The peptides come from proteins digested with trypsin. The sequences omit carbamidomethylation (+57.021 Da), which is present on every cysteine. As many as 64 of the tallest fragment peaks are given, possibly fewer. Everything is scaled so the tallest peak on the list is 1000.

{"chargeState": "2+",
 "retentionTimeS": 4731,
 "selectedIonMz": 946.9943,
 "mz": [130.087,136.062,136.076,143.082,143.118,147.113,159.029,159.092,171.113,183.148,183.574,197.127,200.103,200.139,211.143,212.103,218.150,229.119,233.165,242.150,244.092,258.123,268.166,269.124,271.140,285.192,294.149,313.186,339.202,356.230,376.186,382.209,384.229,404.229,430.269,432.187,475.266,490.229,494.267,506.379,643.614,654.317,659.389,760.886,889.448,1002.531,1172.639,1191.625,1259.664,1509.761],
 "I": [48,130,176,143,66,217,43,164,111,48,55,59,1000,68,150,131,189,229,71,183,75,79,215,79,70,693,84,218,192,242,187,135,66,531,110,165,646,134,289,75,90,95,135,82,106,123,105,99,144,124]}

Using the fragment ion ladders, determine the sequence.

In neutral form, the 2+ precursor at m/z 946.9943 has a mass of 1891.974 Da.

y ions: C-terminus first, starting mass water plus a proton (19.018):
y1 147.113: +128.095 = K
y2 218.150: +71.037 = A
y3 404.229: +186.079 = W
y4 475.266: +71.037 = A
y6 659.389: +184.123 = a gap that could be A + L/I
y8 889.448: +230.059 = tentatively D + D
y9 1002.531: +113.083 = L/I
y11 1172.639: +170.108 = a gap that could be A + V, or G + L/I
y12 1259.664: +87.025 = S
y14 1509.761: +250.097 = a gap that could be S + Y
Intact peptide (MH+) less the final y ion: 383.22 = residues left unassigned

b ions: N-terminus first, starting mass one proton (1.007):
b2 143.082: +142.075 = tentatively A + A
b3 200.103: +57.021 = G
b4 313.186: +113.083 = L/I
b5 384.229: +71.043 = A

Reading, N- to C-terminus: [142.075 Da]GLA[250.097 Da]S[170.108 Da]L[230.059 Da][184.123 Da]AWAK (unresolved stretches are given as masses). Mass does not tell L from I, so L stands for either.

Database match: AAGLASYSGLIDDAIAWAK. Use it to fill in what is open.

AA accounts for the 142.075 gap (calc. 142.074).
SY accounts for the 250.097 gap (calc. 250.095).
GL accounts for the 170.108 gap (calc. 170.106).
DD accounts for the 230.059 gap (calc. 230.054).
AI accounts for the 184.123 gap (calc. 184.121).
Whole peptide: calculated 1891.968 Da, measured 1891.974.

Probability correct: 0.99
Peak annotations: 200.103 (b3); 285.192 (a4); 475.266 (y4); 404.229 (y3); 356.230 (a5); 229.119 (int(ID)); 313.186 (b4); 147.113 (y1); 218.150 (y2); 242.150 (int(AGL)); 136.076 (immonium Y); 159.092 (immonium W); 1259.664 (y12); 143.082 (b2); 659.389 (y6); 1509.761 (y14); 1002.531 (y9); 171.113 (int(GL)); 889.448 (y8); 1172.639 (y11); 258.123 (int(AW)); 200.139 (y2-H2O); 384.229 (b5); 143.118 (int(GL-CO)); 130.087 (y1-NH3)